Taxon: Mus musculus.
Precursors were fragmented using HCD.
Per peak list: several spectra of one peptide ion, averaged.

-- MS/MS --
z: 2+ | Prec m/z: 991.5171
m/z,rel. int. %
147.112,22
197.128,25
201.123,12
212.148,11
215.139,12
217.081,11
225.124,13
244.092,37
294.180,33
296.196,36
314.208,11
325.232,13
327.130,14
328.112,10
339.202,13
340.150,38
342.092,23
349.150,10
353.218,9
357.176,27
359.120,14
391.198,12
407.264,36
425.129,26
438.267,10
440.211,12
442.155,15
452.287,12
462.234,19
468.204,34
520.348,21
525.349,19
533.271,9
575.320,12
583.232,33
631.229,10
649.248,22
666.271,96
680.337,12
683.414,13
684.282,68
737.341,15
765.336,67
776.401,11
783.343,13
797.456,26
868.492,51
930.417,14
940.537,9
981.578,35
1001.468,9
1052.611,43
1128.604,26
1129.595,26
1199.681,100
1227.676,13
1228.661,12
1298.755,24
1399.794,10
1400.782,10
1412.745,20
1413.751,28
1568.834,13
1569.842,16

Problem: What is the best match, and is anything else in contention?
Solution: {"E[Glu->pyro-Glu]LDQDTVFALANYILFK": "firm, 99%"}

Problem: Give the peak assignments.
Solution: 147.112 is y1 | 197.128 is a2 | 201.123 is int(TV) | 217.081 is int(DT) | 225.124 is b2 | 244.092 is int(DQ) | 294.180 is y2 | 340.150 is b3 | 349.150 is int(ANY) | 357.176 is int(LDQ) | 359.120 is int(DQD) | 391.198 is int(NYI) | 407.264 is y3 | 440.211 is a4 | 462.234 is int(LANY) | 468.204 is b4 | 520.348 is y4 | 583.232 is b5 | 666.271 is b6-18 | 683.414 is y5 | 684.282 is b6 | 765.336 is b7-18 | 783.343 is b7 | 797.456 is y6 | 868.492 is y7 | 930.417 is b8 | 981.578 is y8 | 1052.611 is y9 | 1199.681 is y10 | 1298.755 is y11 | 1399.794 is y12 | 1400.782 is y12 M+1

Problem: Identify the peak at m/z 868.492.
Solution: m/z 868.492 is due to y7, that is, the last 7 residues (ANYILFK), charge 1+.

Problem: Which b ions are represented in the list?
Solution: b2, b3, b4, b5, b6, b7 and b8.